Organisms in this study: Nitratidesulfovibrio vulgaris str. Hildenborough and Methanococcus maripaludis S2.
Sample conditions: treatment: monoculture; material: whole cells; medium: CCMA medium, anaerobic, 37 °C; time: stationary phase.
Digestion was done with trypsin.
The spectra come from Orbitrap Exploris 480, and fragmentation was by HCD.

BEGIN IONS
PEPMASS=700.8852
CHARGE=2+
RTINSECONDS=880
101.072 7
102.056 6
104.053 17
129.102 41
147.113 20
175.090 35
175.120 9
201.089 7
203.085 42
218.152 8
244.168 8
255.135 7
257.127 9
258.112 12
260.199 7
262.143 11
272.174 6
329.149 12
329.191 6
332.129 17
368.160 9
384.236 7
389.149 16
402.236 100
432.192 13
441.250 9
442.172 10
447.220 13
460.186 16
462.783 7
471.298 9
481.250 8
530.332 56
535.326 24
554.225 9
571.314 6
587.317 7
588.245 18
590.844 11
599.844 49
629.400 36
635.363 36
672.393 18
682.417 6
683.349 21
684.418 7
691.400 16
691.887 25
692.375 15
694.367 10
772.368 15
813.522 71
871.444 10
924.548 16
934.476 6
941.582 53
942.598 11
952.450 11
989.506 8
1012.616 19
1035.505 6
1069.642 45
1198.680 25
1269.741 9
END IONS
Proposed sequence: MAEGAQLAVKPSAK
Confidence: 99%
Chemical formula: C60H105N17O19S | Precursor mass error: +4.6 ppm | Share of listed intensity explained: 79% | Source protein: 5,10-methylenetetrahydromethanopterin reductase (mer, Q6M159) | Residues: 130-143 | Species: Methanococcus maripaludis | Stretches of unproven order: L7-A8, P11-S12
Ions assigned: 101.072 -> imm. Q, 102.056 -> imm. E, 104.053 -> imm. M, 129.102 -> y1-H2O, 147.113 -> y1, 175.090 -> a2, 201.089 -> AE internal, 203.085 -> b2, 218.152 -> y2, 257.127 -> GAQ internal, 258.112 -> AEG internal, 329.149 -> AEGA internal, 332.129 -> b3, 389.149 -> b4, 402.236 -> y4, 432.192 -> a5, 442.172 -> b5-H2O, 460.186 -> b5, 462.783 -> y9-NH3++, 471.298 -> y9++, 530.332 -> y5, 535.326 -> y11++, 588.245 -> b6, 590.844 -> y12-H2O++, 599.844 -> y12++, 629.400 -> y6, 635.363 -> y13++, 682.417 -> y7-H2O, 691.887 -> precursor-H2O++, 692.375 -> precursor-NH3++, 772.368 -> b8, 813.522 -> y8, 871.444 -> b9, 924.548 -> y9-NH3, 941.582 -> y9, 1012.616 -> y10, 1069.642 -> y11, 1198.680 -> y12